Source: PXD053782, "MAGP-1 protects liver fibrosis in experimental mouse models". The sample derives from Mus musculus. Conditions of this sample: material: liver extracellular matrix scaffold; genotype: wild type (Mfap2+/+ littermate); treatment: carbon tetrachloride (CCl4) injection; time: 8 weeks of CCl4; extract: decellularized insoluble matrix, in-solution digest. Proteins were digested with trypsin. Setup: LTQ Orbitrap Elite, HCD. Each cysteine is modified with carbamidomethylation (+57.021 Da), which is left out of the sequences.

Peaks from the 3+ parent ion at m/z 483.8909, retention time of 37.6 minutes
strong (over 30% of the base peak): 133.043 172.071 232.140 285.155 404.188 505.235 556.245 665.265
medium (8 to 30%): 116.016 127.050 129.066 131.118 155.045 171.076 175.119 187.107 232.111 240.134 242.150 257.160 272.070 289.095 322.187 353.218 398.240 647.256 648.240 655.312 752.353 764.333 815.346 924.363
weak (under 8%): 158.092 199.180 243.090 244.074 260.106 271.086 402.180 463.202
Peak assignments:
175.119: y1
232.140: y2
404.188: y4
505.235: y5
665.265: y6
764.333: y7
924.363: y8
172.071: b2
285.155: b3
398.240: b4
158.092: y1-NH3
647.256: y6-H2O
648.240: y6-NH3
155.045: b2-NH3
257.160: a3
232.111: int CV-CO
242.150: int LQ
260.106: int CV
289.095: int QC
402.180: int LQC
133.043: Imm-C(cam)
Plausible peptides: {"GNLLQCVCTGN(+0.98)GR": "confident"}
Monoisotopic mass: 1448.6500 Da; Cleavages seen: 10 of 12; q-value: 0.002; Source protein: Fibronectin (Fn1, P11276); Protein positions: 254-266; Organism: Mus musculus; Observed mass: 1448.651 Da; Order not shown by the fragments: G1-N2, G10-N11